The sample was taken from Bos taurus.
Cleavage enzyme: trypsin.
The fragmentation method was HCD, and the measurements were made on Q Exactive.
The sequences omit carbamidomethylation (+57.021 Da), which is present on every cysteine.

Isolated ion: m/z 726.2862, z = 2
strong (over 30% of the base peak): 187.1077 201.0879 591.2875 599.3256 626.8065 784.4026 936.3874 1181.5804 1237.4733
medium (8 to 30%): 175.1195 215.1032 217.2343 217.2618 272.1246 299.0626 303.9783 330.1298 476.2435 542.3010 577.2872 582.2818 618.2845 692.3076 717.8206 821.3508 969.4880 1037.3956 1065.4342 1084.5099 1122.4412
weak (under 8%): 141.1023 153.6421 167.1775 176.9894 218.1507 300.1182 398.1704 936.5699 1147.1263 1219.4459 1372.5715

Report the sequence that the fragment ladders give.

With a charge of 2+, the precursor at m/z 726.2862 amounts to 1450.558 Da as a neutral molecule.

y series, C-terminal residue first, counted from water plus a proton (19.018):
y2 218.1507: +199.1329 = a gap consistent with A + K
y4 476.2435: +258.0928 = perhaps E + E
y5 577.2872: +101.0437 = T
y6 692.3076: +115.0204 = D
y7 821.3508: +129.0432 = E
y8 936.3874: +115.0366 = D
y9 1065.4342: +129.0468 = E
y10 1122.4412: +57.0070 = G
y11 1237.4733: +115.0321 = D
Gap from the last y ion to MH+: 214.09 = a gap consistent with D + V

In the b series, reading runs from the N-terminus and begins at a proton (1.007):
b2 215.1032: +214.0959 = a gap consistent with D + V
b3 330.1298: +115.0266 = D

Sequence with mass gaps: <214.0959>DGEDEDT<258.0928><199.1329>.

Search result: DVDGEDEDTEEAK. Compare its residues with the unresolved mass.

DV accounts for the 214.0959 gap (calc. 214.095).
EE accounts for the 258.0928 gap (calc. 258.085).
AK accounts for the 199.1329 gap (calc. 199.132).
Whole peptide: calculated 1450.558 Da, measured 1450.558.

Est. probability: 99%
Fragment ions:
187.1077 a2
215.1032 b2
218.1507 y2
330.1298 b3
476.2435 y4
577.2872 y5
692.3076 y6
821.3508 y7
936.3874 y8
1065.4342 y9
1122.4412 y10
1219.4459 y11-H2O
1237.4733 y11
Looks chimeric with: AEAPDGQGQGPQAAR, 2+, precursor 726.85. Ions: y1 175.1195, b2 201.0879, b3 272.1246, y6 599.3256, y8 784.4026, y10 969.4880, y11 1084.5099